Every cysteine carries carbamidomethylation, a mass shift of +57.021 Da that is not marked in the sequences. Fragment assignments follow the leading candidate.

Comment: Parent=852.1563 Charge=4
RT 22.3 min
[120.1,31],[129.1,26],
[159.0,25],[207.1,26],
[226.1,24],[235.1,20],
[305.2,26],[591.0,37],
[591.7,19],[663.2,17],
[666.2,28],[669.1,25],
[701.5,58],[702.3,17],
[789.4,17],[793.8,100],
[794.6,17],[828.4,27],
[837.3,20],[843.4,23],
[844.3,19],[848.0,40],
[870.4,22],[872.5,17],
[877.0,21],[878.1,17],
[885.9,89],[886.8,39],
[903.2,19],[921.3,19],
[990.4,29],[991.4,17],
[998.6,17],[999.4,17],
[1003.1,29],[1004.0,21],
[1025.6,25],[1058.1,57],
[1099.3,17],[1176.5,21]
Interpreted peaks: 305.2 = y3 +SAK, 903.2 = y8, 990.4 = y9 +S, 1176.5 = y10 +W, 1099.3 = y19(2+), 1025.6 = y26(3+), 1058.1 = y27(3+) +P, 235.1 = b2 +FS, 877.0 = b15(2+), 1003.1 = b17(2+) +HD, 921.3 = b23(3+), 129.1 = y1-H2O, 207.1 = a2, 669.1 = b17(3+) or b11(2+), 701.5 = b18(3+) or y12(2+), 120.1 = imm F, 159.0 = imm W, 991.4 = y9 isotope
Leading candidate: FSPPKQETFFKDDANHDPQWSEEQIVSAK
Probability: 90%
Calculated monoisotopic mass: 3404.5949 Da; Precursor mass error: +0.3 ppm; Share of listed intensity explained: 43%; Backbone bonds with an ion: 10 of 28; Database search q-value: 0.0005; Protein match: Bifunctional phosphoribosylaminoimidazole carboxylase/phosphoribosylaminoimidazole succinocarboxamide synthetase (Paics, Q9I7S8); Neutral mass: 3404.596 Da

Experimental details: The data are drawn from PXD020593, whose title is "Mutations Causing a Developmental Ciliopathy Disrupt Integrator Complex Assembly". The study covers Drosophila melanogaster and Homo sapiens. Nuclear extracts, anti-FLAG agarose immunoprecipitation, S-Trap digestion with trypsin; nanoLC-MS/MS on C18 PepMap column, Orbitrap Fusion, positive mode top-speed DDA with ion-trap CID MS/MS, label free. Experimental condition: strain: S2. Proteolytic enzyme: trypsin. Acquisition was done on Orbitrap Fusion. Low-resolution MS/MS; allow 0.5 m/z on fragment masses.